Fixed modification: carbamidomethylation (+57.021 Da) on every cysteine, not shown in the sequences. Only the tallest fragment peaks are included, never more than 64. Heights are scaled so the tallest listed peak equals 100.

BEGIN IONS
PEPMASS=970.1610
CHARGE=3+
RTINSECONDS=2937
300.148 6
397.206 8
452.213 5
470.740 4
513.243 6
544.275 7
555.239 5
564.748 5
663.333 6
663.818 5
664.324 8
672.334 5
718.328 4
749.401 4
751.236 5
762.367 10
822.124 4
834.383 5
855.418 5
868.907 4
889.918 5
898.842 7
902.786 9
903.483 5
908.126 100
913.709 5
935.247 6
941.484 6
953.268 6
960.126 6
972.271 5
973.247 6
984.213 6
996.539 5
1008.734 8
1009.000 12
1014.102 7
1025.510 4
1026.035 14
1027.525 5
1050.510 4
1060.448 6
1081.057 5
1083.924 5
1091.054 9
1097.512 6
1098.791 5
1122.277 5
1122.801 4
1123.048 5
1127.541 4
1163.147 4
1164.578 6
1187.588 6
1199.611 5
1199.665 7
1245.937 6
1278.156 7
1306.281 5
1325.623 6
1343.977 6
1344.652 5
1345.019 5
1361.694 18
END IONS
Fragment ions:
1199.665  y10
1026.035  y17++
1361.694  y23++
855.418  b15++
1187.588  b21++
1081.057  y18-H2O++
452.213  b5-H2O
Candidates: {"SVPADIFQMQATTRYPGAYYIFQIK": "60%"}
Observed mass: 2907.461 Da

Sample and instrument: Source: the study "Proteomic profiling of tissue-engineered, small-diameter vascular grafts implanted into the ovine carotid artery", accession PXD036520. The analysed material came from Ovis aries. Protease used: trypsin. Acquired on timsTOF Pro.